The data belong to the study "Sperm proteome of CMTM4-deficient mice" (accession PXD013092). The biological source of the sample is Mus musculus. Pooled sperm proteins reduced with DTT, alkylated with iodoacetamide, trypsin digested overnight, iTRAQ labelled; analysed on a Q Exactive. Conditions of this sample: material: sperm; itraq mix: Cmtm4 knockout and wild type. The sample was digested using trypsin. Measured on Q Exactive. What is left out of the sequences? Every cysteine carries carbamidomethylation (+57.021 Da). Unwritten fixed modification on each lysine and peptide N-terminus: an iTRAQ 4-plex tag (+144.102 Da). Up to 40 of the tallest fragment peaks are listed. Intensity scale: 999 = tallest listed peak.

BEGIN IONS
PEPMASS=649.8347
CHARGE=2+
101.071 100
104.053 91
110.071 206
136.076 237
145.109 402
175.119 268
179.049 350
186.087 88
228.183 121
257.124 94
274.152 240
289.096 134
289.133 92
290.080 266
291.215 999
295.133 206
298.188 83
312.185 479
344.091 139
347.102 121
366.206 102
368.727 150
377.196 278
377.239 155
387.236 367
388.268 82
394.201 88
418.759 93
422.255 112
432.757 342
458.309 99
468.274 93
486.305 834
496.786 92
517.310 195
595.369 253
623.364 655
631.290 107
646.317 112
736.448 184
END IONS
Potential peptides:
1. EIVHIQAGQC | low
2. EIVHLQAGQC | low
Neutral mass: 1297.655 Da
Fragment matches (best match): {"immonium Q": 101.071, "immonium H": 110.071, "intact tag": 145.109, "y(1)": 179.049, "internal-GQ": 186.087, "internal-QAG": 257.124, "b(1)": 274.152, "y(2)-H2O": 289.096, "y(2)-NH3": 290.080, "y(3)-NH3": 347.102, "b(5)²⁺": 368.727, "b(2)": 387.236, "b(6)²⁺": 432.757, "a(3)": 458.309, "b(7)²⁺": 468.274, "b(3)": 486.305, "b(8)²⁺": 496.786, "a(4)": 595.369, "b(4)": 623.364, "b(5)": 736.448}